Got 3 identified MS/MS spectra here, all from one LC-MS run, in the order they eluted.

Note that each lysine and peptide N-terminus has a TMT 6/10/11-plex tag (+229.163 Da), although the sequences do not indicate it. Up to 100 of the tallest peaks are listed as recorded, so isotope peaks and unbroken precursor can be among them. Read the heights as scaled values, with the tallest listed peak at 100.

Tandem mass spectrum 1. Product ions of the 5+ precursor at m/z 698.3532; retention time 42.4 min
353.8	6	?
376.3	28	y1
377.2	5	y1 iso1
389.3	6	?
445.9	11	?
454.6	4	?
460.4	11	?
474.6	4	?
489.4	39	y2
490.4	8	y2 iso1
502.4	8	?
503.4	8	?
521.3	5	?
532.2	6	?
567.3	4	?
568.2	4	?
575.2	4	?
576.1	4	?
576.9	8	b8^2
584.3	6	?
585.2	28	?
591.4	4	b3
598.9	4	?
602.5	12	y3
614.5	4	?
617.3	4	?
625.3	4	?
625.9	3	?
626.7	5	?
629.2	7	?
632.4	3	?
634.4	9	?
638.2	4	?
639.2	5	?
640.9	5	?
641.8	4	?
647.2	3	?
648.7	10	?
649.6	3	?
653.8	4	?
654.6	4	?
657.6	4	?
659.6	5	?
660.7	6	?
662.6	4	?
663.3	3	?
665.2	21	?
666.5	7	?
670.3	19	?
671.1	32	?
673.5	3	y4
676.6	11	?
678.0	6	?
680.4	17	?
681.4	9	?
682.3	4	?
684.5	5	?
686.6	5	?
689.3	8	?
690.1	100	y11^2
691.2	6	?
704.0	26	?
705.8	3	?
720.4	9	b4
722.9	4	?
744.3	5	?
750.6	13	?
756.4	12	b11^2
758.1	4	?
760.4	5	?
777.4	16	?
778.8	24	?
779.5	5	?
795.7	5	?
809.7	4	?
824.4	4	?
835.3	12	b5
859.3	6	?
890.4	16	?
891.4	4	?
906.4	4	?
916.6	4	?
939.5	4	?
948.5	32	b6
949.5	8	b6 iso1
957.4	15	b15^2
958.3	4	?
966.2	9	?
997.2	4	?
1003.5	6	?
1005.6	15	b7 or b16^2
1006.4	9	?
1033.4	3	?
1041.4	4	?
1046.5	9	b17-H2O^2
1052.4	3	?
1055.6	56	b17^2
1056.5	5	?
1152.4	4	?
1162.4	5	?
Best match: TM(ox)LEDLGM(ox)DDEGDDDPVPLPNVNAAILK (0.99)

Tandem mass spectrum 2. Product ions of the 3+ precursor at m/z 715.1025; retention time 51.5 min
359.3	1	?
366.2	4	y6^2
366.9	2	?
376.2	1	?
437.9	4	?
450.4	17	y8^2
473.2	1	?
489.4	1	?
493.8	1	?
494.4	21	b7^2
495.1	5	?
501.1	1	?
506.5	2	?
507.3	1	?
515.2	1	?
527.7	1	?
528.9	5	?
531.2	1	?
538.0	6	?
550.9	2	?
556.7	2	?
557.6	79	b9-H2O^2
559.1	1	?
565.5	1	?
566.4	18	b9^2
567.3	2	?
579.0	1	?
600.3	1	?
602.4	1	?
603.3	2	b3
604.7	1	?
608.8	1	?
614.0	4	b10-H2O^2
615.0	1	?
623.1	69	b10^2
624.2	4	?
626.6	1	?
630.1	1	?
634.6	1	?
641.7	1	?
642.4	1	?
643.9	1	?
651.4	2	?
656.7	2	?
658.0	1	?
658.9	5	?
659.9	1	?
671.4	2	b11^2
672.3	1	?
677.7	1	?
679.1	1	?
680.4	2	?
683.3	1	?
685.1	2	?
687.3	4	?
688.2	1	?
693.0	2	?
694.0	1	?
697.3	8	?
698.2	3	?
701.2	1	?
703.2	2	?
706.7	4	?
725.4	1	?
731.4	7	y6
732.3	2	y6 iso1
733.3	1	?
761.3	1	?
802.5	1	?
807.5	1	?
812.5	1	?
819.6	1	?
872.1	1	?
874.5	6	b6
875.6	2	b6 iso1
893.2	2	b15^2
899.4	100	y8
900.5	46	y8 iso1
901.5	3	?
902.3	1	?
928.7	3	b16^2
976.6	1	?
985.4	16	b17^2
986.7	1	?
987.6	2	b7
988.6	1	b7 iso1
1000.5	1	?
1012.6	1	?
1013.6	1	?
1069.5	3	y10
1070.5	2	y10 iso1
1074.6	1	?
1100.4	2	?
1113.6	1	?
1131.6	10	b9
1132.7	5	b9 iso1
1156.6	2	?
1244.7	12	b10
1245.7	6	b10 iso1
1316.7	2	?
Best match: FLLTGLLSGLPAPQFAIR (0.99)

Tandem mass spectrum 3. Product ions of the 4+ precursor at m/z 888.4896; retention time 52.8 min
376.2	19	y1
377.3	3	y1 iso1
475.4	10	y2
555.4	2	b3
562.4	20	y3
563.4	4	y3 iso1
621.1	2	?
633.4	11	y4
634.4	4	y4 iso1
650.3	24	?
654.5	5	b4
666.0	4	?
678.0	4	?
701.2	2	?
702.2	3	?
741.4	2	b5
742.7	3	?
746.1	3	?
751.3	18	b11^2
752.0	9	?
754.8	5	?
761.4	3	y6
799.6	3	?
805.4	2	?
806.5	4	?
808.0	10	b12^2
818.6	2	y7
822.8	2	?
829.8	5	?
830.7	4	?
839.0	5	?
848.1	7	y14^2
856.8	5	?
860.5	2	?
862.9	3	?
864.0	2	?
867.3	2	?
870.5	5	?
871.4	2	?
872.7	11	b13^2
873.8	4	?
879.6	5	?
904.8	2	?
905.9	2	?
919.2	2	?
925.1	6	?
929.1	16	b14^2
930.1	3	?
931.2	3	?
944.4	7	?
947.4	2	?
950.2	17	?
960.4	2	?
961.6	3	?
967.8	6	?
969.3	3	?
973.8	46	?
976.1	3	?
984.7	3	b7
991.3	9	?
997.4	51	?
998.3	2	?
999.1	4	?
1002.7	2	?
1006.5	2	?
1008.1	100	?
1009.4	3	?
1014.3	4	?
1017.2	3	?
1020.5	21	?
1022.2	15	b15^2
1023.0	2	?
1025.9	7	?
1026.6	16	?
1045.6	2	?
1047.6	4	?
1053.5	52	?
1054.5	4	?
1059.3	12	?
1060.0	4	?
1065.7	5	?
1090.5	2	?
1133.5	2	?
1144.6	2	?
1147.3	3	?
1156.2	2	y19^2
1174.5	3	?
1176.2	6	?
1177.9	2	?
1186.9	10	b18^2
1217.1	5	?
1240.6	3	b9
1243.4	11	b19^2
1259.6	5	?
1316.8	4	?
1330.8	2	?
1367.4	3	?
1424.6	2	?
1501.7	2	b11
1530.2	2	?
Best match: VLLVSDQQQNFLELWSEILM(ox)TGGAASVK (0.90)

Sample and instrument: Organism(s): Homo sapiens. The study examines which biological processes MYDGF regulates in lung cells, following its identification as a candidate regulator in EGFR wild-type lung adenocarcinoma. Cells from a normal lung fibroblast line, an EGFR wild-type and an EGFR-mutant adenocarcinoma line were treated with control or MYDGF siRNA and compared by TMT 6-plex proteomics. All six runs are strong cation exchange fractions of one pooled TMT mix. Enzyme used for proteolysis: trypsin. Acquired on Orbitrap Fusion Lumos with CID. Fragment tolerance: 0.5 m/z.